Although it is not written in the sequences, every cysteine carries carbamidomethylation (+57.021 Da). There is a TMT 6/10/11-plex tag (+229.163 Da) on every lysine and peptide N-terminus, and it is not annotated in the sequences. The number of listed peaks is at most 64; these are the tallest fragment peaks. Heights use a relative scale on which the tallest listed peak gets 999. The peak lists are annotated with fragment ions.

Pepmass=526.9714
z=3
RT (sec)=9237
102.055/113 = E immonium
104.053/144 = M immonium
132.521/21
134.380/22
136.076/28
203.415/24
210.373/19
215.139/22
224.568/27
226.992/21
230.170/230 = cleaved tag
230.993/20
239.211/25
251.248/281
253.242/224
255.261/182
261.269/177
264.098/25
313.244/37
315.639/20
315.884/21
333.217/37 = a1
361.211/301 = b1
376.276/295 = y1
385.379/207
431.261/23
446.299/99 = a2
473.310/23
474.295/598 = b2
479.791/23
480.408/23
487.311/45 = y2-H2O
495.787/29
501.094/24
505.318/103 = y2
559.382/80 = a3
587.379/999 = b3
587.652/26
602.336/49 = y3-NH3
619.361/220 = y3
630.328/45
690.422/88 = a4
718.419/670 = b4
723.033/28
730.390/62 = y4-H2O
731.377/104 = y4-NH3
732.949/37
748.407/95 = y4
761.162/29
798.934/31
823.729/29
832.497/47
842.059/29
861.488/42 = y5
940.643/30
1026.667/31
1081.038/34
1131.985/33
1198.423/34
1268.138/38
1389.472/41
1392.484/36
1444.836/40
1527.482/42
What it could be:
1. MIIMLENEK: 99%
Modified residues: only the fixed ones
Calculated monoisotopic mass: 1577.8927 Da
Matched intensity: 66%
Backbone bonds with an ion: 8 of 8
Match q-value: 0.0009
Source protein: Rootletin (MGAL_10B030738, A0A8B6DTX0)
Location: 797-805
Neutral mass: 1577.892 Da
Order taken from the database: none

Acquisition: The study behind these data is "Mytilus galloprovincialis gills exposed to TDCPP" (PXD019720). The sample was taken from Mytilus galloprovincialis. Conditions of this sample: run type: fraction series; material: gills; mixed conditions: control, solvent control (acetone) and TDCPP 10 µg/L at 7 and 28 days; extract: high pH reversed-phase peptide fraction; fraction: fraction 5. The peptides result from digestion with trypsin. Instrument used: LTQ Orbitrap Elite.